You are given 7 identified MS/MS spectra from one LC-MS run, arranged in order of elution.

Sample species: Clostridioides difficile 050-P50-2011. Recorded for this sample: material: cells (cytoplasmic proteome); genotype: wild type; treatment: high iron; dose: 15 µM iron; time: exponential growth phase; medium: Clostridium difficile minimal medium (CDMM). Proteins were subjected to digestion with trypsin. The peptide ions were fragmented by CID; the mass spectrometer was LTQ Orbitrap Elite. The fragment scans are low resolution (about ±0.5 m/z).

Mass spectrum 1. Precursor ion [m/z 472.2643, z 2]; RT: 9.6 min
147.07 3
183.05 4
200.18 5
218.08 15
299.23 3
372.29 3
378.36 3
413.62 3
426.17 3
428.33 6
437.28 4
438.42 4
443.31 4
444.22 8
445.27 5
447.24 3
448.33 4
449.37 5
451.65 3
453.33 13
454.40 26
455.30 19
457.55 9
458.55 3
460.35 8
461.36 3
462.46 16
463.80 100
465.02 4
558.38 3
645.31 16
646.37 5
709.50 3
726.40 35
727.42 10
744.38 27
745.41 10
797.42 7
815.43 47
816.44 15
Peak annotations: y1+ 147.07 | b2-NH3+ 183.05 | y2+ 218.08 | b3+ 299.23 | y4-H2O+ 426.17 | y4+ 444.22 | y5+ 558.38 | y6+ 645.31 | y6+ isotope 646.37 | b7-NH3+ 709.50 | b7+ 726.40 | b7+ isotope 727.42 | y7+ 744.38 | y7+ isotope 745.41 | y8+ 815.43 | y8+ isotope 816.44
Peptide matches:
#1 KAVSNPEAK [99%]
Modifications: none
Elemental formula: C40H70N12O14
Error: +0.6 ppm

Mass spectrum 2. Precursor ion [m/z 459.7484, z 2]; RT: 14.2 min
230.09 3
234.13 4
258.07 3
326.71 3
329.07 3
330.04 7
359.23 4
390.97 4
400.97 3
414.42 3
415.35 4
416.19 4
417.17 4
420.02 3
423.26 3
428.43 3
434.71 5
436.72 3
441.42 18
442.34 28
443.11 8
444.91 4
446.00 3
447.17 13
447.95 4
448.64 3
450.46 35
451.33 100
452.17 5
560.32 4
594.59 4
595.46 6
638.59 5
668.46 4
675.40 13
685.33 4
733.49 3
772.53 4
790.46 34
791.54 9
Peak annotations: y2+ 234.13 | b3+ 359.23 | y4+ 447.17 | parent-H2O++ 450.46 | y5+ 560.32 | y6+ 675.40 | b6+ 685.33 | y7+ 790.46 | y7+ isotope 791.54
Peptide matches:
#1 KDDINVSK [99%]
Modifications: none
Elemental formula: C38H67N11O15
Error: +0.5 ppm
Species: Clostridioides difficile

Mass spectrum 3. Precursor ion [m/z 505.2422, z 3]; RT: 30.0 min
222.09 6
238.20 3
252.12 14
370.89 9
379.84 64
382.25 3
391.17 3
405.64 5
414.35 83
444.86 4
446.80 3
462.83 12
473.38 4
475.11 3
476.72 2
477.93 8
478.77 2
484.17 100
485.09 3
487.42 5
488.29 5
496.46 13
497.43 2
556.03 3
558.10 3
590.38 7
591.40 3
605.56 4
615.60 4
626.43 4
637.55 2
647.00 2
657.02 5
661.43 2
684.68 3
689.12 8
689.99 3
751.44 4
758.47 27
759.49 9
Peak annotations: b9+++ 370.89 | y8++ 444.86 | b7++ 446.80 | b5+ 626.43 | y12++ 689.12 | y7+ 751.44
Peptide matches:
#1 HM(ox)DIIHEM(ox)AVTGK [90%]
Modifications: oxidation on M2 and oxidation on M8
Elemental formula: C63H104N18O21S2
Error: -1.1 ppm

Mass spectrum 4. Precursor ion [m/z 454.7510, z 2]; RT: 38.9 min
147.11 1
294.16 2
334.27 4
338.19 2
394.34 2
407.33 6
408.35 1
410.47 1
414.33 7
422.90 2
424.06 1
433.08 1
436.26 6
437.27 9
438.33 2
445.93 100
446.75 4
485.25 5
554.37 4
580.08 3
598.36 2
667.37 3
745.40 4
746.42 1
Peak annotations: y1+ 147.11 | y2+ 294.16 | y5++ 334.27 | b3-NH3+ 338.19 | y3+ 407.33 | y3+ isotope 408.35 | parent-H2O++ 445.93 | b4-NH3+ 485.25 | y4+ 554.37 | b5-NH3+ 598.36 | y5+ 667.37 | b6-NH3+ 745.40 | b6-NH3+ isotope 746.42
Peptide matches:
#1 QLLM(ox)IM(ox)K [99%]
Modifications: oxidation on M4 and oxidation on M6
Elemental formula: C39H73N9O11S2
Error: +0.4 ppm

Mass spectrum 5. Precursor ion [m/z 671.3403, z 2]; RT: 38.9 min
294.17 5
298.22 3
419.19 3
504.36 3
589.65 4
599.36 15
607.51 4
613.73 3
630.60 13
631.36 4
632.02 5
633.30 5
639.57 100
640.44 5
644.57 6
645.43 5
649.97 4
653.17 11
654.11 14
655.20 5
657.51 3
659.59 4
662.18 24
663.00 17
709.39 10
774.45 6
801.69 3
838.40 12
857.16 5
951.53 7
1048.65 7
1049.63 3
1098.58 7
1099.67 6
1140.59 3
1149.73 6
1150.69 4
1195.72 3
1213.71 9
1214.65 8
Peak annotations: y2+ 294.17 | y10++ 607.51 | b5+ 633.30 | parent-H2O++ 662.18 | y6+ 709.39 | y7+ 838.40 | y8+ 951.53 | b9+ 1048.65 | b9+ isotope 1049.63 | y9+ 1098.58 | y9+ isotope 1099.67 | y10+ 1213.71 | y10+ isotope 1214.65
Peptide matches:
#1 KDFIESTNIM(ox)K [99%]
Modifications: oxidation on M10
Elemental formula: C58H96N14O20S
Error: +1.1 ppm

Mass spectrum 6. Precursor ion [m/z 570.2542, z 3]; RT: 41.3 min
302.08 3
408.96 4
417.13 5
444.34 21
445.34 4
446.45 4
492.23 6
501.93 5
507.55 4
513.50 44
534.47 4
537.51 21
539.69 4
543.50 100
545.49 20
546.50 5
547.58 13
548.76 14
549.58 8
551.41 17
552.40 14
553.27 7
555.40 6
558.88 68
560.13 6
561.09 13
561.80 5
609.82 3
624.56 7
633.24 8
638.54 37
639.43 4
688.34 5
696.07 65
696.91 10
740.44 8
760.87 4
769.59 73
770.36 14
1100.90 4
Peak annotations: b3-NH3+ 302.08 | y7++ 408.96 | b4-NH3+ 417.13 | y4+ 444.34 | y4+ isotope 445.34 | y8++ 501.93 | y13+++ 513.50 | y9++ 545.49 | y14+++ 551.41 | y10++ 609.82 | b11++ 633.24 | y11++ 638.54 | y6+ 688.34 | y12++ 696.07 | y13++ 769.59
Peptide matches:
#1 GNM(ox)DGESWKEDPLSK [99%]
Modifications: oxidation on M3
Elemental formula: C71H109N19O28S
Error: -0.1 ppm
Species: Clostridioides difficile

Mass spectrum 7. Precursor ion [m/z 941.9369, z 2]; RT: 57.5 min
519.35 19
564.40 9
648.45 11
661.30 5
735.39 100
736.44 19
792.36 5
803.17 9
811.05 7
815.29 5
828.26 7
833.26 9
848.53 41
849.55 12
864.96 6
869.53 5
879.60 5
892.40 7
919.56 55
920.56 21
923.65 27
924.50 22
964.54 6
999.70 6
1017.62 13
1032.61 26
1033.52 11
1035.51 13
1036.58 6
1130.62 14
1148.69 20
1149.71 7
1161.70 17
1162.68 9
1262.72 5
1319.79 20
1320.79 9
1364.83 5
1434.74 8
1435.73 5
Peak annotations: y4+ 519.35 | b5+ 564.40 | y5+ 648.45 | y6+ 735.39 | y6+ isotope 736.44 | y15++ 803.17 | y7+ 848.53 | y7+ isotope 849.55 | y8+ 919.56 | y8+ isotope 920.56 | b9+ 964.54 | b10-H2O+ 1017.62 | y9+ 1032.61 | y9+ isotope 1033.52 | b10+ 1035.51 | b10+ isotope 1036.58 | b11-H2O+ 1130.62 | b11+ 1148.69 | b11+ isotope 1149.71 | y10+ 1161.70 | y10+ isotope 1162.68 | y11+ 1262.72 | y12+ 1319.79 | y12+ isotope 1320.79 | b13+ 1364.83 | y13+ 1434.74 | y13+ isotope 1435.73
Peptide matches:
#1 YDGLDGTELAISESQER [99%]
Modifications: none
Elemental formula: C78H123N21O33
Error: +0.0 ppm